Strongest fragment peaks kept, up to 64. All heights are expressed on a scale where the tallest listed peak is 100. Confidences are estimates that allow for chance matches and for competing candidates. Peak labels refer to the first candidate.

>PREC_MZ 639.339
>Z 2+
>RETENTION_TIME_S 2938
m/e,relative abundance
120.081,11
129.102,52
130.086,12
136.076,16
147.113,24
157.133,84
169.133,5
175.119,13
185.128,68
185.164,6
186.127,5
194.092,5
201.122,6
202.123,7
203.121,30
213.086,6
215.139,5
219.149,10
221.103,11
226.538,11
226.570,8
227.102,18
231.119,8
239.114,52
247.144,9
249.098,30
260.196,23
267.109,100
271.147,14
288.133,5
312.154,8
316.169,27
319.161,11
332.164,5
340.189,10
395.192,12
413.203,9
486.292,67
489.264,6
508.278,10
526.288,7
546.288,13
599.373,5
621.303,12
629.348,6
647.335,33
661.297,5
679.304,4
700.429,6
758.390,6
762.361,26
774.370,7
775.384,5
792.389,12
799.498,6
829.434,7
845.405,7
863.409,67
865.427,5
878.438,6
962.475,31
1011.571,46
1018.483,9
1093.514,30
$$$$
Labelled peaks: {"129.102": "y(1)-H2O", "130.086": "y(1)-NH3", "147.113": "y(1)", "239.114": "a(2)", "249.098": "b(2)-H2O", "260.196": "y(2)", "267.109": "b(2)", "312.154": "int PDV", "340.189": "int IPE", "413.203": "int PDVT", "486.292": "y(4)", "526.288": "int PDVTI", "599.373": "y(5)", "661.297": "b(6)-H2O", "679.304": "b(6)", "700.429": "y(6)", "774.370": "b(7)-H2O", "792.389": "b(7)", "799.498": "y(7)", "1011.571": "y(9)", "1018.483": "b(9)"}
Likeliest peptide: HEPDVTIPEIK (prob. 99%)
Elemental formula: C57H92N14O19
Calculated mass: 1276.6663 Da
Explained intensity: 42%
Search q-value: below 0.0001
Neutral mass: 1276.663 Da
Cleavage: one end was not made by the enzyme

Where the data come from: Sample organism: Fervidobacterium pennivorans DSM 9078. Experimental condition: strain: DSM 9078; genome: CP003260. Peptides were produced with trypsin as the protease. Instrument for these spectra: Orbitrap Exploris 480.